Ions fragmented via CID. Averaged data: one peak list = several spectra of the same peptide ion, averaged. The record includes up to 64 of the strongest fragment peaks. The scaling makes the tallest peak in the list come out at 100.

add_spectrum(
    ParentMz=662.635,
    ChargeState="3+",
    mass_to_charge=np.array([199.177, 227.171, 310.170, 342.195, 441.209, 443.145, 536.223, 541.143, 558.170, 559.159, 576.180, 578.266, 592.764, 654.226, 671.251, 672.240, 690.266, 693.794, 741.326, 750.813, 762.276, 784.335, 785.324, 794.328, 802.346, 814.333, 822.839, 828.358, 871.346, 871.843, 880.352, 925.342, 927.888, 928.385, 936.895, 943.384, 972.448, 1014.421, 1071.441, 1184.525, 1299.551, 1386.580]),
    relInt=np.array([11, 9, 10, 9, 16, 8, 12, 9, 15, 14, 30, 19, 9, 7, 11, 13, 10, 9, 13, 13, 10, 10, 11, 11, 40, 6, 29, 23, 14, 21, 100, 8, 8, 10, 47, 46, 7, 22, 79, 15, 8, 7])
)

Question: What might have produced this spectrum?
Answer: ILDGSNSDIGAN(+0.98)SYHMYK [very high]

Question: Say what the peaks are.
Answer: 310.170 -> y2, 441.209 -> y3, 578.266 -> y4, 741.326 -> y5, 828.358 -> y6, 943.384 -> y7, 1014.421 -> y8, 1071.441 -> y9, 536.223 -> y9^2, 1184.525 -> y10, 592.764 -> y10^2, 1299.551 -> y11, 1386.580 -> y12, 693.794 -> y12^2, 750.813 -> y13^2, 794.328 -> y14^2, 822.839 -> y15^2, 880.352 -> y16^2, 936.895 -> y17^2, 227.171 -> b2, 342.195 -> b3, 802.346 -> b8, 972.448 -> b10, 814.333 -> y15-17^2, 871.346 -> y16-18^2, 871.843 -> y16-17^2, 927.888 -> y17-18^2, 928.385 -> y17-17^2, 784.335 -> b8-18, 785.324 -> b8-17, 199.177 -> a2

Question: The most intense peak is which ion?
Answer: Peak at m/z 880.352, assigned y16^2: the last 16 residues (DGSNSDIGANSYHMYK), charge 2+.

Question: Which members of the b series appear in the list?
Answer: b2, b3, b8 and b10.

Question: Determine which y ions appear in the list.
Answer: y2, y3, y4, y5, y6, y7, y8, y9, y10, y11, y12, y13, y14, y15, y16 and y17.

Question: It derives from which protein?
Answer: 4-hydroxy-7-methoxy-3-oxo-3,4-dihydro-2H-1,4-benzoxazin-2-yl glucoside beta-D-glucosidase 1, chloroplastic (GLU1, P49235), residues 118 to 135.